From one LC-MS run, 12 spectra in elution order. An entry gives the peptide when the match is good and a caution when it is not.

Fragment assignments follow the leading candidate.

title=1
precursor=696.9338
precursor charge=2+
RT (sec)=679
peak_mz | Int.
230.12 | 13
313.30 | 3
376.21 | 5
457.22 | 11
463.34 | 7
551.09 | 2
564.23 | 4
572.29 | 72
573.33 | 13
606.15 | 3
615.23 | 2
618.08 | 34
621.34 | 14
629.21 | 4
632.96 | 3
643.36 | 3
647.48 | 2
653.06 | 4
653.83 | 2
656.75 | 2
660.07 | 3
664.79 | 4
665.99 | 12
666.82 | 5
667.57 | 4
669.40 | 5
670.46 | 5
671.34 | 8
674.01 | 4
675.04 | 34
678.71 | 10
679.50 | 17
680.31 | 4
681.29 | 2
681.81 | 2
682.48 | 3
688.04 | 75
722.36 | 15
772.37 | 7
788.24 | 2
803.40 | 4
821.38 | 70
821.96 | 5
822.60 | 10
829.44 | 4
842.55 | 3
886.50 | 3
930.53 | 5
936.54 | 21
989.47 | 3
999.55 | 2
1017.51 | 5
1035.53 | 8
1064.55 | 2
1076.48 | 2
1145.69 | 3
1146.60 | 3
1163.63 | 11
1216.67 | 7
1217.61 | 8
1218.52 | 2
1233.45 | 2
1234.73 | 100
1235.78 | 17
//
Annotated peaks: 376.21: y(1) +K(tmt) | 463.34: y(2) +S | 564.23: y(3) +T | 621.34: y(4) +G | 722.36: y(5) +T | 821.38: y(6) +V | 936.54: y(7) +D | 1035.53: y(8) +V | 457.22: b(2) +K(tmt)V | 572.29: b(3) +D | 671.34: b(4) +V | 772.37: b(5) +T | 829.44: b(6) +G | 930.53: b(7) +T | 803.40: y(6)-H2O | 999.55: b(8)-H2O | 643.36: a(4) | 989.47: a(8) | 688.04: p-H2O++ | 573.33: b(3) isotope
Best candidate: K(tmt)VDVTGTSK(tmt), 0.85; (tmt)-KVDVTGTSK(tmt), 0.10
The doubt is over which residue is modified.
PTMs: a TMT 6/10/11-plex tag on K1 and a TMT 6/10/11-plex tag on K9; Chemical formula: C55[13C]8H111N13[15N]2O19; Explained intensity: 48%; Backbone bonds with an ion: 8 of 8; Observed mass: 1391.853 Da

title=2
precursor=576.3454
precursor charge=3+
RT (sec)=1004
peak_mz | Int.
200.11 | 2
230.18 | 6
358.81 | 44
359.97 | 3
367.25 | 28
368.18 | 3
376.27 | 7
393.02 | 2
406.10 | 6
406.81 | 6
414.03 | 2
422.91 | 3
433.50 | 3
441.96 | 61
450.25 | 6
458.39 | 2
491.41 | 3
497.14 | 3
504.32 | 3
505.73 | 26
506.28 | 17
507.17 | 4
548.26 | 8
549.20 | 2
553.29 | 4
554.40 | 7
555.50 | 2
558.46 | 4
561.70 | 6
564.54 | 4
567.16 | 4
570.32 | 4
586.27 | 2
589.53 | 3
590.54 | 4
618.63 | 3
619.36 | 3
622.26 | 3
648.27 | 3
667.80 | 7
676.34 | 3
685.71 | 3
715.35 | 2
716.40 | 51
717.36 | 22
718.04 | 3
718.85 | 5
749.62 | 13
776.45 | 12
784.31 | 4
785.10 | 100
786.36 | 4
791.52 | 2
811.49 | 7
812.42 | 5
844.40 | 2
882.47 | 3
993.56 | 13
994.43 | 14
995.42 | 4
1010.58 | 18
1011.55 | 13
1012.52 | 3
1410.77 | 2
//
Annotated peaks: 376.27: y(1) +K(tmt) | 491.41: y(2) +D | 548.26: y(3) +G | 619.36: y(4) +A | 716.40: y(5) +P | 358.81: y(5)++ | 844.40: y(6) +Q | 422.91: y(6)++ | 458.39: y(7)++ +A | 586.27: b(4) | 811.49: b(6) +PQ | 882.47: b(7) +A | 441.96: b(7)++ | 1010.58: b(8) +Q | 505.73: b(8)++ | 554.40: b(9)++ +P | 993.56: b(8)-NH3 | 549.20: y(3) isotope | 717.36: y(5) isotope | 1011.55: b(8) isotope
Best candidate: (tmt)-VLSGPQAQPAGDK(tmt) via the M+1 peak, 0.90
PTMs: a TMT 6/10/11-plex tag on the N-terminus and a TMT 6/10/11-plex tag on K13; Chemical formula: C70[13C]8H130N18[15N]2O23; Explained intensity: 48%; Backbone bonds with an ion: 8 of 12; Observed mass: 1726.014 Da (M+1 peak)

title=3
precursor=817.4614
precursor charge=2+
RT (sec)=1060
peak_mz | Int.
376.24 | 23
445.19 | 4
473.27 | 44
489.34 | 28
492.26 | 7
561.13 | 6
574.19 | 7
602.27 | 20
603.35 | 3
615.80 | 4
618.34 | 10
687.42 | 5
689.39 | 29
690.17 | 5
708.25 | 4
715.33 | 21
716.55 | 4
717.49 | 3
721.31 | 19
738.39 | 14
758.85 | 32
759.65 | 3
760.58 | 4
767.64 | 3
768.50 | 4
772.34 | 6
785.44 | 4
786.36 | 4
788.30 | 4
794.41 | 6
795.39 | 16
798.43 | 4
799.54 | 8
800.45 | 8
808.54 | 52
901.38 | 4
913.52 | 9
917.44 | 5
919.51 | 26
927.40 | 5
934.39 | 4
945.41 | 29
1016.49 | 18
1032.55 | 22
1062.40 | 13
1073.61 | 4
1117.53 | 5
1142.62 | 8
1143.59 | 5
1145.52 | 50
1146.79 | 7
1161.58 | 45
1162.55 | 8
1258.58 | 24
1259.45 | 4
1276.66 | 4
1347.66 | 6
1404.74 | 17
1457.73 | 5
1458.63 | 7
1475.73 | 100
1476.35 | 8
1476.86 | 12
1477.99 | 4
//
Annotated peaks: 376.24: y(1) +K(tmt) | 489.34: y(2) +I | 618.34: y(3) +E | 689.39: y(4) +A | 919.51: y(6) +TE | 1032.55: y(7) +L | 1161.58: y(8) +E | 1347.66: y(10) +GE | 473.27: b(3) +(tmt)-GGE | 602.27: b(4) +E | 715.33: b(5) +L | 945.41: b(7) +TE | 1016.49: b(8) +A | 1145.52: b(9) +E | 1258.58: b(10) +I | 901.38: y(6)-H2O | 798.43: b(6)-H2O | 927.40: b(7)-H2O | 445.19: a(3) | 574.19: a(4) | 687.42: a(5) | 917.44: a(7) | 1117.53: a(9) | 808.54: p-H2O++ | 603.35: b(4) isotope | 1162.55: y(8) isotope | 1259.45: b(10) isotope
Best candidate: (tmt)-GGEELTEAEIK(tmt), 0.99
PTMs: a TMT 6/10/11-plex tag on the N-terminus and a TMT 6/10/11-plex tag on K11; Chemical formula: C65[13C]8H122N14[15N]2O25; Explained intensity: 57%; Backbone bonds with an ion: 8 of 10; Observed mass: 1632.908 Da; Termini: one end was not made by the enzyme

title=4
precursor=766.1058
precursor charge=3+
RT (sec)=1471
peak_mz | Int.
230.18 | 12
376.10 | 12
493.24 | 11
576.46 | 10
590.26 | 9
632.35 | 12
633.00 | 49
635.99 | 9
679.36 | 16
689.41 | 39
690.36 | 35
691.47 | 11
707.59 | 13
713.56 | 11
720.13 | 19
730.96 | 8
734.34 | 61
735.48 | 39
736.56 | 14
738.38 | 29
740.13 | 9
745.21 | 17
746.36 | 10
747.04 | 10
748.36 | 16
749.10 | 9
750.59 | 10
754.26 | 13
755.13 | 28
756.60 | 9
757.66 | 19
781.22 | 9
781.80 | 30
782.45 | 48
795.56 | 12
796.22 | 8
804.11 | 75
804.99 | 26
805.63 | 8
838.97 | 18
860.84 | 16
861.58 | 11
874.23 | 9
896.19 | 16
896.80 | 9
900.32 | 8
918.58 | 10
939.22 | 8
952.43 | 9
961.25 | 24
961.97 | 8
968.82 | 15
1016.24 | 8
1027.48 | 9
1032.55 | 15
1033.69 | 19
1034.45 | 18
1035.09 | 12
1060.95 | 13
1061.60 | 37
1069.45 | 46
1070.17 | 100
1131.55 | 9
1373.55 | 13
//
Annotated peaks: 376.10: y(1) +K(tmt) | 576.46: y(3) +AE | 689.41: y(4) +I | 918.58: y(6) +ND | 1032.55: y(7) +N | 781.80: y(10)++ +GK(tmt)D | 838.97: y(11)++ +D | 734.34: b(4) | 632.35: b(7)++ +GK(tmt)D | 804.11: b(10)++ +NND | 860.84: b(11)++ +I | 896.19: b(12)++ +A | 900.32: y(6)-H2O | 1131.55: b(6)-NH3
Best candidate: (tmt)-YILDGK(tmt)DNNDIAEK(tmt) via the M+1 peak, 0.50; (tmt)-YILDGK(tmt)DN(deam)NDIAEK(tmt), 0.15; (tmt)-YILDGK(tmt)DNN(deam)DIAEK(tmt), 0.05
Observed mass: 2295.296 Da (M+1 peak)

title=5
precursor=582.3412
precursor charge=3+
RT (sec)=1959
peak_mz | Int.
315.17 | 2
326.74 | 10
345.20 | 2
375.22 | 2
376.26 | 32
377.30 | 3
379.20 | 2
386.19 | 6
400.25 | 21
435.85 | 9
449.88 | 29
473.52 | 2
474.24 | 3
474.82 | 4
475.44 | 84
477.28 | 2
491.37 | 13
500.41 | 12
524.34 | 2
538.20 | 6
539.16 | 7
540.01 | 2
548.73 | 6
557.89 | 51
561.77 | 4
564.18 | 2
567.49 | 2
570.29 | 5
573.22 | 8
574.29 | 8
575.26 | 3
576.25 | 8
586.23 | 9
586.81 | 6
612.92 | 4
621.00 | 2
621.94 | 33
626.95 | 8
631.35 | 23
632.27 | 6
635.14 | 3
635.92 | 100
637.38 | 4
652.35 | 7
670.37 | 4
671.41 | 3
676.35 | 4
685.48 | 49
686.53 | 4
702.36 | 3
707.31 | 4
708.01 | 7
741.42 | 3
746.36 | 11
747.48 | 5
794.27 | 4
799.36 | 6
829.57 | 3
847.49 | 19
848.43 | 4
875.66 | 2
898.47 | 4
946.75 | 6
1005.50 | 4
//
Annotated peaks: 376.26: y(1) +K(tmt) | 475.44: y(2) +V | 574.29: y(3) +V | 631.35: y(4) +G | 746.36: y(5) +D | 847.49: y(6) +T | 345.20: b(1) +(tmt)-N(deam) | 539.16: b(3) +GH | 652.35: b(4) +L | 326.74: b(4)++ | 799.36: b(5) +F | 400.25: b(5)++ | 898.47: b(6) +V | 449.88: b(6)++ | 500.41: b(7)++ +T | 557.89: b(8)++ +D | 586.23: b(9)++ +G | 635.92: b(10)++ +V | 685.48: b(11)++ +V | 491.37: b(7)-H2O++ | 626.95: b(10)-H2O++ | 576.25: p-H2O+++ | 377.30: y(1) isotope | 540.01: b(3) isotope | 575.26: y(3) isotope | 632.27: y(4) isotope | 747.48: y(5) isotope | 848.43: y(6) isotope
Best candidate: (tmt)-N(deam)GHLFVTDGVVK(tmt), 0.98
PTMs: a TMT 6/10/11-plex tag on the N-terminus, deamidation on N1 and a TMT 6/10/11-plex tag on K12; Chemical formula: C74[13C]8H131N17[15N]2O22; Explained intensity: 76%; Backbone bonds with an ion: 10 of 11; Observed mass: 1744.002 Da

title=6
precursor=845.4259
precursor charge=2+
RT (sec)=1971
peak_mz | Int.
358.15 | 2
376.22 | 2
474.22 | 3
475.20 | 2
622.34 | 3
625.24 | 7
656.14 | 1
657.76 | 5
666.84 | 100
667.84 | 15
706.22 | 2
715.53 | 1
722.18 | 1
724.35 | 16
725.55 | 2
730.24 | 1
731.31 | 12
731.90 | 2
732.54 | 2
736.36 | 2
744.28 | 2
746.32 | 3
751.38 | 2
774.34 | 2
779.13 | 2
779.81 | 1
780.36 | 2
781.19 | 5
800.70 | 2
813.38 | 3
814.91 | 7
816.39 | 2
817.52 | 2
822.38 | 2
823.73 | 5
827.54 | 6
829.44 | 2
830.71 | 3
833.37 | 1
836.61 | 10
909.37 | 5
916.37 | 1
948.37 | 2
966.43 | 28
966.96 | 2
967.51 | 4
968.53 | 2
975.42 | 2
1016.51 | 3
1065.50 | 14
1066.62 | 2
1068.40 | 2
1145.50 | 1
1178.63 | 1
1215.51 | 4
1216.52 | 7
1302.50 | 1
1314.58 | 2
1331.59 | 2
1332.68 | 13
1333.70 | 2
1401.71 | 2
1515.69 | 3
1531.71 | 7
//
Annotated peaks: 975.42: y(9) | 1216.52: y(12) +AGL | 1331.59: y(13) +D | 474.22: b(2) +(tmt)-ED | 1215.51: b(9) | 1515.69: b(13) | 836.61: p-H2O++
Best candidate: (tmt)-EDAGLNSWLGEGGR, 0.90
PTMs: a TMT 6/10/11-plex tag on the N-terminus; Chemical formula: C69[13C]4H113N20[15N]O25; Explained intensity: 9%; Backbone bonds with an ion: 5 of 13; Observed mass: 1688.837 Da; Termini: one end was not made by the enzyme

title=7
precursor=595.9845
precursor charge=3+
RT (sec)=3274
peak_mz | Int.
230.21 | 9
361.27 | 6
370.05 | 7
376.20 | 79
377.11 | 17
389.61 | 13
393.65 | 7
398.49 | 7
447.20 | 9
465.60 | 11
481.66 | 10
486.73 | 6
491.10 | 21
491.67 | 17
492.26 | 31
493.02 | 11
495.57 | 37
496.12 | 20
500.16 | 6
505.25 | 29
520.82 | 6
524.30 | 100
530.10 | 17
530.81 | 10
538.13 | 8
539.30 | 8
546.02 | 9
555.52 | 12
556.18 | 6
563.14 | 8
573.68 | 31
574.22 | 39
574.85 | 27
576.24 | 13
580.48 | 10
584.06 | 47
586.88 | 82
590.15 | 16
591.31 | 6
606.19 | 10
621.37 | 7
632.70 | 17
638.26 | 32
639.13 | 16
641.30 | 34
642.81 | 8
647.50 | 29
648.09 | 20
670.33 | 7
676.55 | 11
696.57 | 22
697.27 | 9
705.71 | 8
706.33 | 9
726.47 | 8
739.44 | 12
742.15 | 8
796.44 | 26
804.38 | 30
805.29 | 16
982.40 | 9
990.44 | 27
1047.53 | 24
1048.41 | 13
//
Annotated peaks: 376.20: y(1) +K(tmt) | 505.25: y(2) +E | 739.44: y(4) +FS | 796.44: y(5) +G | 982.40: y(6) +W | 492.26: y(6)++ | 606.19: y(8)++ +TQ | 804.38: b(5) | 990.44: b(6) +W | 495.57: b(6)++ | 1047.53: b(7) +G | 524.30: b(7)++ | 641.30: b(9)++ +FS | 705.71: b(10)++ +E | 393.65: b(5)-H2O++ | 486.73: b(6)-H2O++ | 590.15: p-H2O+++ | 377.11: y(1) isotope | 805.29: b(5) isotope | 1048.41: b(7) isotope
Best candidate: (tmt)-N(deam)MVTQWGFSEK(tmt), 0.85; (tmt)-NMVTQ(deam)WGFSEK(tmt), 0.10
The doubt is over which residue is modified.
PTMs: a TMT 6/10/11-plex tag on the N-terminus, deamidation on N1 and a TMT 6/10/11-plex tag on K11; Chemical formula: C75[13C]8H126N16[15N]2O23S; Explained intensity: 44%; Backbone bonds with an ion: 6 of 10; Observed mass: 1784.932 Da

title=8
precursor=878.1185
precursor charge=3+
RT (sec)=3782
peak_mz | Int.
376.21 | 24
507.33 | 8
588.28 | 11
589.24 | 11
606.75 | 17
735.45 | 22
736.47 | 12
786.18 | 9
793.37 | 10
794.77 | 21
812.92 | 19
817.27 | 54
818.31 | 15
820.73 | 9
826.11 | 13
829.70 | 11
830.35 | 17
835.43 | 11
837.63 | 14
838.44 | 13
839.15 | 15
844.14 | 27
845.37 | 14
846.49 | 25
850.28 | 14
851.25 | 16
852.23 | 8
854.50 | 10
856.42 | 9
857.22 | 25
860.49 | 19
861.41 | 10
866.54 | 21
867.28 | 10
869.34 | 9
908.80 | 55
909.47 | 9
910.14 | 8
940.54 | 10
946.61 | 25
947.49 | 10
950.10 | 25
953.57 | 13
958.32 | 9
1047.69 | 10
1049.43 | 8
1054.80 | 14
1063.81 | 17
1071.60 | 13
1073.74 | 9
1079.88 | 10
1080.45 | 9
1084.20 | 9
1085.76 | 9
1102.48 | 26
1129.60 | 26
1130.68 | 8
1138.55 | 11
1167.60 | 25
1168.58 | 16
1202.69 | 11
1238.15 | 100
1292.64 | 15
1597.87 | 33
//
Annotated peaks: 376.21: y(1) +K(tmt) | 735.45: y(4) +PYV | 946.61: y(6) +PN | 908.80: y(15)++ | 1073.74: y(19)++ | 1102.48: y(20)++ +G | 817.27: b(7) | 1292.64: b(12) | 794.77: b(15)++ +E(na)GS | 844.14: b(16)++ +V | 1079.88: b(20)++ | 940.54: b(18)-H2O++ | 736.47: y(4) isotope | 818.31: b(7) isotope | 947.49: y(6) isotope
Best candidate: (tmt)-AEGGTGDAISGFEGSVPNPYVK(tmt) with a sodium ion in place of a proton (+21.982 Da) (unlocalised), 0.40
Observed mass: 2631.334 Da

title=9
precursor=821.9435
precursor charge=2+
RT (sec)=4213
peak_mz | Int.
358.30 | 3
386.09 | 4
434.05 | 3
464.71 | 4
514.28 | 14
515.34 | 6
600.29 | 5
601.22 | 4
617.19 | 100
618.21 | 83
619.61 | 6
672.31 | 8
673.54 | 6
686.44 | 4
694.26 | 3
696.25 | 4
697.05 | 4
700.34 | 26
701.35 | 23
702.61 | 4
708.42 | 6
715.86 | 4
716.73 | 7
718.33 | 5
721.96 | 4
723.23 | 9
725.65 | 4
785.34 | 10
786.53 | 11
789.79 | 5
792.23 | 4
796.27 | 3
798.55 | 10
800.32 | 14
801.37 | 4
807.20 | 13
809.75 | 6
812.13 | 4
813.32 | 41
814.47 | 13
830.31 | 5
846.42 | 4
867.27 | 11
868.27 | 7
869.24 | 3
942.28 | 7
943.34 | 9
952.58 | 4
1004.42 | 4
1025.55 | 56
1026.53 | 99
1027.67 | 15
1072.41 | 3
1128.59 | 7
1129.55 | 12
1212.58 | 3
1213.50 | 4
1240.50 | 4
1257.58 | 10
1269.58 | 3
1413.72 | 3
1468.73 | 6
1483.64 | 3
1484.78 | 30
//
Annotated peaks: 830.31: y(7) | 943.34: y(8) +I | 1129.55: y(9) +W | 1257.58: y(10) +Q | 386.09: b(2) +(tmt)-GV | 514.28: b(3) +Q | 700.34: b(4) +W | 1025.55: b(7) +IPD | 1468.73: b(11) | 600.29: y(5)-H2O | 1240.50: y(10)-NH3 | 672.31: a(4) | 785.34: a(5) | 515.34: b(3) isotope
Best candidate: (tmt)-GVQWIPDWGQ(deam)AR, 0.45
Observed mass: 1641.872 Da

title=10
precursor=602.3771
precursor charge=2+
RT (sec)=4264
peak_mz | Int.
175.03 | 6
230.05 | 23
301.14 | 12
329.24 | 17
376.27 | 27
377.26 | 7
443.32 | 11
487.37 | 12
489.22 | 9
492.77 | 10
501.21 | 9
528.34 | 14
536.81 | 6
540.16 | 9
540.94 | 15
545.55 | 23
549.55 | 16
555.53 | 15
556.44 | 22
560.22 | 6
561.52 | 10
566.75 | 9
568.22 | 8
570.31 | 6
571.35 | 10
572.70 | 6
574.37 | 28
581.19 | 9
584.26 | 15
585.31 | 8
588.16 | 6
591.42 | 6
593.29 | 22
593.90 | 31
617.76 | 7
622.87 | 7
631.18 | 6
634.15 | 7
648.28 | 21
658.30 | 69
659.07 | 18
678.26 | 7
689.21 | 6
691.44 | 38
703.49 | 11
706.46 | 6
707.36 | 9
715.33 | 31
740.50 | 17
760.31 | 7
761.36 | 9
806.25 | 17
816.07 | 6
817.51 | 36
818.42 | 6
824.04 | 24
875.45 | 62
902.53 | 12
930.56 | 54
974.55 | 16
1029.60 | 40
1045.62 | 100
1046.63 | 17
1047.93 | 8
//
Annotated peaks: 175.03: y(1) +R | 501.21: y(5) | 648.28: y(6) +F | 761.36: y(7) +I | 875.45: y(8) +N | 329.24: b(1) +(tmt)-V | 443.32: b(2) +N | 556.44: b(3) +I | 703.49: b(4) +F | 760.31: b(5) +G | 817.51: b(6) +G | 930.56: b(7) +I | 1029.60: b(8) +V | 528.34: a(3) | 902.53: a(7) | 593.29: p-H2O++ | 818.42: b(6) isotope
Best candidate: (tmt)-VNIFGGIVR, 0.99
PTMs: a TMT 6/10/11-plex tag on the N-terminus; Chemical formula: C53[13C]4H95N14[15N]O13; Explained intensity: 32%; Backbone bonds with an ion: 8 of 8; Observed mass: 1202.740 Da; Termini: one end was not made by the enzyme

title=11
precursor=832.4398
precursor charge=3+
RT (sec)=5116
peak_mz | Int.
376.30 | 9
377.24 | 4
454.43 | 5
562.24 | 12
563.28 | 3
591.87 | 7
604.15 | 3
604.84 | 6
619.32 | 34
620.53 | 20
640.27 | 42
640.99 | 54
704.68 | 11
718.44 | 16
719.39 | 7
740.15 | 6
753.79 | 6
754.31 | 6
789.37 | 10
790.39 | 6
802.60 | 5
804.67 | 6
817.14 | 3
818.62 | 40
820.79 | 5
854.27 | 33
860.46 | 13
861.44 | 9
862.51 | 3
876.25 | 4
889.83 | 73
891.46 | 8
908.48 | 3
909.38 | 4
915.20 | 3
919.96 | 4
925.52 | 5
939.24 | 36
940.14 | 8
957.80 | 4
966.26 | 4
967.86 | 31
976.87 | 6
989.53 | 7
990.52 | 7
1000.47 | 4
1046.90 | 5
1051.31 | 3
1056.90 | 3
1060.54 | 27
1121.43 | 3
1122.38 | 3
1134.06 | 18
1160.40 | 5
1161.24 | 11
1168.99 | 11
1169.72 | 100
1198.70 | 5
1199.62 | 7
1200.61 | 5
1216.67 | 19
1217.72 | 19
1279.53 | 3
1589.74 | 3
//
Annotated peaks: 376.30: y(1) +K(tmt) | 562.24: y(2) +W | 619.32: y(3) +G | 718.44: y(4) +V | 789.37: y(5) +A | 860.46: y(6) +A | 989.53: y(7) +E | 1216.67: y(9) +QV | 377.24: b(1) +(tmt)-F | 1279.53: b(8) | 640.27: b(8)++ | 704.68: b(9)++ +Q | 753.79: b(10)++ +V | 818.62: b(11)++ +E | 854.27: b(12)++ +A | 889.83: b(13)++ +A | 939.24: b(14)++ +V | 967.86: b(15)++ +G | 1199.62: y(9)-NH3 | 563.28: y(2) isotope | 719.39: y(4) isotope | 790.39: y(5) isotope | 861.44: y(6) isotope | 1200.61: y(9)-NH3 isotope
Best candidate: (tmt)-FSTWRPC(cam)DQVEAAVGWK(tmt), 0.99
PTMs: a TMT 6/10/11-plex tag on the N-terminus, carbamidomethylation on C7 and a TMT 6/10/11-plex tag on K17; Chemical formula: C108[13C]8H173N27[15N]2O30S; Explained intensity: 51%; Backbone bonds with an ion: 10 of 16; Observed mass: 2494.298 Da; Termini: one end was not made by the enzyme

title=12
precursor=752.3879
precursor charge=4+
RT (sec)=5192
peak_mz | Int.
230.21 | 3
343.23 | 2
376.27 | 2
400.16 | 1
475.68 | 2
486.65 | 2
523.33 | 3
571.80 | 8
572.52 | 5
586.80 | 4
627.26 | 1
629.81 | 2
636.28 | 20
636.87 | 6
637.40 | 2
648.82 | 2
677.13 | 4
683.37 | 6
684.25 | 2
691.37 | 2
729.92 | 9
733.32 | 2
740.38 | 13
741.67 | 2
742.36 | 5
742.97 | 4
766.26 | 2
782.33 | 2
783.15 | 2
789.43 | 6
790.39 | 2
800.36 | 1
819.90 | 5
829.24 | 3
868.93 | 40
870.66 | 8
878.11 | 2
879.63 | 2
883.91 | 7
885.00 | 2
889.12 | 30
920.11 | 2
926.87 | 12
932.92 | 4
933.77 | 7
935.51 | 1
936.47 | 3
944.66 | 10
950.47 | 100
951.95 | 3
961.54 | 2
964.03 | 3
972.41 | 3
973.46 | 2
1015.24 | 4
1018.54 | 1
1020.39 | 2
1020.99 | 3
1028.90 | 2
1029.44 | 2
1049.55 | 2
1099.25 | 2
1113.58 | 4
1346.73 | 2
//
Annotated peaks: -
Best candidate: no peptide assigned
Observed mass: 3005.522 Da

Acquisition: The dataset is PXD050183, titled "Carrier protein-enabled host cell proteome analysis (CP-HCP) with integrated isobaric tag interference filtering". Species of origin: Escherichia coli. Recorded for this sample: strain: DH5-alpha; material: cell lysate digest; medium: LB broth. Protein digestion was performed with trypsin. The peptide ions were fragmented by CID; the mass spectrometer was Orbitrap Fusion. Fragment masses are of low resolution, good to about 0.5 m/z.